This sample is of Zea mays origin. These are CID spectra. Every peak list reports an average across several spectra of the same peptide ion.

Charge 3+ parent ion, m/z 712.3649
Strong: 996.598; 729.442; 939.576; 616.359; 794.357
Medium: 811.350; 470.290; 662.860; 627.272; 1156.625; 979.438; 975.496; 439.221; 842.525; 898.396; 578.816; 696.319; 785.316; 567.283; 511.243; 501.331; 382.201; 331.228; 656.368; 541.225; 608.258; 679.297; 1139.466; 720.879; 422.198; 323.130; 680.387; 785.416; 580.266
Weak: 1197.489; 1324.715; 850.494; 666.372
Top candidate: ANPGVQEDPAC[Carbamidomethyl]GPLLDAVAIK 99%
PTMs: carbamidomethylation on C11
Monoisotopic mass: 2134.0729 Da
Explained intensity: 76%
Bond coverage: 13 of 20
Residues the ladder does not order: A1-N2, P3-V5, P9-A10, A17-V18, A19-K21
Ion assignments: 323.130 (b4-NH3), 331.228 (y3), 382.201 (int PGVQ), 422.198 (b5-NH3), 439.221 (b5), 470.290 (y9++), 501.331 (y5), 511.243 (int PGVQE), 567.283 (b6), 578.816 (y11++), 616.359 (y6), 662.860 (y13++), 679.297 (b7-NH3), 696.319 (b7), 729.442 (y7), 811.350 (b8), 842.525 (y8), 939.576 (y9), 975.496 (y19++), 979.438 (b10), 996.598 (y10), 1139.466 (b11), 1156.625 (y11), 1324.715 (y13)